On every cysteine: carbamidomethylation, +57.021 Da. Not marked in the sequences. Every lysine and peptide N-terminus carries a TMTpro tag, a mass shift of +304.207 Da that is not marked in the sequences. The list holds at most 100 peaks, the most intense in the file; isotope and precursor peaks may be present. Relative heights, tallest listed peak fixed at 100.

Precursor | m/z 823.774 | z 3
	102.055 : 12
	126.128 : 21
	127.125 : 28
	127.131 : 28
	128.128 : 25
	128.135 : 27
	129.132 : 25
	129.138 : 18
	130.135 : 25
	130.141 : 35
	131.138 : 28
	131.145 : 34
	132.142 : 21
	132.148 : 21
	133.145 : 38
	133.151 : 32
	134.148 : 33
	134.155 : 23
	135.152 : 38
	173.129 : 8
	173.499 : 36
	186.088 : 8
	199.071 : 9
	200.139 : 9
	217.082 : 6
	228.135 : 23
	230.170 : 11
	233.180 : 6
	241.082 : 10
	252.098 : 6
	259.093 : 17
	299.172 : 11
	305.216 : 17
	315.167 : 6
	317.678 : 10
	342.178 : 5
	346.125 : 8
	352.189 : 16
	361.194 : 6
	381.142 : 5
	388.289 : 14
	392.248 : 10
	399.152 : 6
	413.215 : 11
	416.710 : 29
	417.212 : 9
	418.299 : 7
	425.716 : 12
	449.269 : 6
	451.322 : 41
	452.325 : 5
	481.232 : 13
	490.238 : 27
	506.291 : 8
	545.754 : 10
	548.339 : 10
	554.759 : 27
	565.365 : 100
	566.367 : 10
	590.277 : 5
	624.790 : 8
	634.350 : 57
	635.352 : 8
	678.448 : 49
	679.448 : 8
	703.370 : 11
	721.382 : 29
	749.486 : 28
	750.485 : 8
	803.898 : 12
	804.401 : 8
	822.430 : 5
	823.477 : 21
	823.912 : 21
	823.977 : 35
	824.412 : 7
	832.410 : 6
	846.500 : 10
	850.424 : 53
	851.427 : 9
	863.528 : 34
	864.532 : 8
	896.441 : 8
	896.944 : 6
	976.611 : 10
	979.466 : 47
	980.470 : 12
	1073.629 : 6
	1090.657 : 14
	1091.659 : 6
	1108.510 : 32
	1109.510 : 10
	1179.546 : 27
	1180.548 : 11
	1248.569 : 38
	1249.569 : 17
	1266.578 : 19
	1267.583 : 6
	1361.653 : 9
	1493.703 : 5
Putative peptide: SGGQSEEEASINLNAINK (confident, 99%)
Chemical formula: C91[13C]14H175N25[15N]4O38; Monoisotopic mass: 2468.3004 Da; Matched intensity: 79%; Backbone bonds with an ion: 17 of 17; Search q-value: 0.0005; Neutral mass: 2468.300 Da; Specificity: one end was not made by the enzyme; Order taken from the database: none
What each peak is: y_1 451.322; y_2 565.365; y_3 678.448; y_4 749.486; y_5 863.528; y_6 976.611; y_7 1090.657; b_1 392.248; b_2 449.269; b_3 506.291; b_4 634.350; b_5 721.382; b_6 850.424; b_7 979.466; b_8 1108.510; b_9 1179.546; b_10 1266.578; b_12 1493.703; y_2-NH3 548.339; y_5-NH3 846.500; y_7-NH3 1073.629; b_5-H2O 703.370; b_6-H2O 832.410; b_10-H2O 1248.569; b_11-H2O 1361.653; a_6 822.430; int. GQ 186.088; int. SE-H2O 199.071; int. IN-CO 200.139; int. SE 217.082; int. IN 228.135; int. EE-H2O 241.082; int. EE 259.093; int. LNA 299.172; int. SIN 315.167; int. NLN 342.178; int. SEE 346.125; int. NLNA 413.215; Imm-E 102.055; whole tag 305.216; tag reporter 126.128; tag reporter 127.125; tag reporter 127.131; tag reporter 128.128; tag reporter 128.135; tag reporter 129.132; tag reporter 129.138; tag reporter 130.135; tag reporter 130.141; tag reporter 131.138; tag reporter 131.145; tag reporter 132.142; tag reporter 132.148; tag reporter 133.145; tag reporter 133.151; tag reporter 134.148; tag reporter 134.155; tag reporter 135.152; y_1 isotope 452.325; y_2 isotope 566.367; b_4 isotope 635.352; y_3 isotope 679.448; y_4 isotope 750.485; b_6 isotope 851.427; y_5 isotope 864.532; b_7 isotope 980.470; y_7 isotope 1091.659; b_8 isotope 1109.510; b_9 isotope 1180.548; b_10-H2O isotope 1249.569; b_10 isotope 1267.583

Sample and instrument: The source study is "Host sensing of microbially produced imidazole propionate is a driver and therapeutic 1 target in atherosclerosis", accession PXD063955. Source organism: Mus musculus. Protein digestion was performed with trypsin. Instrument and fragmentation method: Orbitrap Fusion, HCD.